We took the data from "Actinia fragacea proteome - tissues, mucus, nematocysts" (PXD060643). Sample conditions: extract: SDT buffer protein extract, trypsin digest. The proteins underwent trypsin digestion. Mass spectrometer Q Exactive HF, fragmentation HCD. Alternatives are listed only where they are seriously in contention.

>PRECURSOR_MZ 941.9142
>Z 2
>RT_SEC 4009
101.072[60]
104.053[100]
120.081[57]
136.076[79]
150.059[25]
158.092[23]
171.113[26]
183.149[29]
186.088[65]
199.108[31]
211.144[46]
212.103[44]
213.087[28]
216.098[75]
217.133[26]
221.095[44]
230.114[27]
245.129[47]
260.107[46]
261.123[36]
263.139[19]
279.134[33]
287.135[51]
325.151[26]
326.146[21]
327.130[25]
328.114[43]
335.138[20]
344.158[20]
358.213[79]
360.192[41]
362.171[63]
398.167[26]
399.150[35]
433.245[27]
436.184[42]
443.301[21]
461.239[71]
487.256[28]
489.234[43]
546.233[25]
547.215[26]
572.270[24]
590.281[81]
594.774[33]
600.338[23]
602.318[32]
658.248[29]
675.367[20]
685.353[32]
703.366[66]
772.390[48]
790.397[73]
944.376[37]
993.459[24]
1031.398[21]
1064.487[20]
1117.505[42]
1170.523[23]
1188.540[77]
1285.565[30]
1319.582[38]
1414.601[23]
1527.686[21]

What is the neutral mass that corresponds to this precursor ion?
In daltons, 1881.814, from (m/z − 1.00728) × 2.

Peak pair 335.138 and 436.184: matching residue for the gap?
The separation is 101.046, consistent with threonine (T) at residue mass 101.048.

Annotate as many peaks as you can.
{"y1+": 150.06, "y2+": 221.10, "y3+": 335.14, "y4+": 436.18, "b2+": 199.11, "b3+": 362.17, "b4+": 461.24, "b5+": 590.28, "b6+": 703.37, "b7+": 790.40, "b10+": 1117.51, "b11+": 1188.54, "b12+": 1319.58, "y5-H2O+": 546.23, "y5-NH3+": 547.22, "b3-H2O+": 344.16, "b5-H2O+": 572.27, "b6-H2O+": 685.35, "b7-H2O+": 772.39, "b11-H2O+": 1170.52, "a2+": 171.11, "a4+": 433.25, "a6+": 675.37, "NA-CO internal": 158.09, "NA internal": 186.09, "QT-H2O internal": 212.10, "PD internal": 213.09, "TN internal": 216.10, "QT internal": 230.11, "MQ internal": 260.11, "PY internal": 261.12, "YV internal": 263.14, "TNA internal": 287.14, "PDD internal": 328.11, "PYV internal": 360.19, "PDDA internal": 399.15, "PYVE internal": 489.23, "PYVEL internal": 602.32, "PDDAMQ internal": 658.25, "imm(Q)": 101.07, "imm(M)": 104.05, "imm(Y)": 136.08}

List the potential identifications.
{"TPYVELSPDDAMQTNAM": 0.99}

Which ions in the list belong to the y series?
y1, y2, y3 and y4.